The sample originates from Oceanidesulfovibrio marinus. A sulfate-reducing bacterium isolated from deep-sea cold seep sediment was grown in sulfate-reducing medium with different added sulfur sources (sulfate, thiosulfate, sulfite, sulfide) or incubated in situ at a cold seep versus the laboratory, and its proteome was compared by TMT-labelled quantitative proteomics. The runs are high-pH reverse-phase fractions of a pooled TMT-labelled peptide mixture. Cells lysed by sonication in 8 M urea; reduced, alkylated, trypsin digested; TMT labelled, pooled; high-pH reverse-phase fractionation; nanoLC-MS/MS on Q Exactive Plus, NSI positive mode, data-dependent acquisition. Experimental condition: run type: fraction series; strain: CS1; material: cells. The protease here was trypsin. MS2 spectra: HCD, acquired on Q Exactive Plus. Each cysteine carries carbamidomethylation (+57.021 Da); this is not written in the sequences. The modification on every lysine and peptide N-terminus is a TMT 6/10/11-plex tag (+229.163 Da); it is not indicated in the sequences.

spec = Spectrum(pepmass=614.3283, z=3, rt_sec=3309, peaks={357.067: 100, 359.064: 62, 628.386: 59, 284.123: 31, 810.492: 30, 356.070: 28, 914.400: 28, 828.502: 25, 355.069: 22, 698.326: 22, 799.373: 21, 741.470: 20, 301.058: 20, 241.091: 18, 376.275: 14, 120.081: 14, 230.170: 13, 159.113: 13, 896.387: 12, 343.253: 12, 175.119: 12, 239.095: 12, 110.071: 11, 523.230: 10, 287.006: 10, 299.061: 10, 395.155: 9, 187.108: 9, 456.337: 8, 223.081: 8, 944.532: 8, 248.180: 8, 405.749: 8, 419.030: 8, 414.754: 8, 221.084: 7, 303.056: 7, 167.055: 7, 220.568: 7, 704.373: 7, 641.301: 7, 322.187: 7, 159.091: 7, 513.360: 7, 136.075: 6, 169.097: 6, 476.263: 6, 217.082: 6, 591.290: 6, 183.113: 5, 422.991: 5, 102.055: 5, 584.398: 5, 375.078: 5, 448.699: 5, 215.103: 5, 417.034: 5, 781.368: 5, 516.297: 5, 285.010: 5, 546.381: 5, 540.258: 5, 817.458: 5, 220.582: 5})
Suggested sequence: LLGDLSVDTGTW(+31.99)FR [fairly high]
Modified residues: dioxidation on W12 | Chemical formula: C80[13C]4H130N19[15N]O26 | Calculated mass: 1839.9570 Da | Matched intensity: 38% | Bonds covered: 13 of 13 | Taxon: Oceanidesulfovibrio marinus | Precursor neutral mass: 1839.963 Da
Peaks accounted for: 120.081 is imm. F, 159.091 is imm. W, 175.119 is y1, 230.170 is whole tag, 322.187 is y2, 343.253 is b1, 448.699 is y7-H2O++, 456.337 is b2, 513.360 is b3, 523.230 is y3-NH3, 540.258 is y3, 628.386 is b4, 641.301 is y4, 698.326 is y5, 741.470 is b5, 781.368 is y6-H2O, 799.373 is y6, 810.492 is b6-H2O, 828.502 is b6, 896.387 is y7-H2O, 914.400 is y7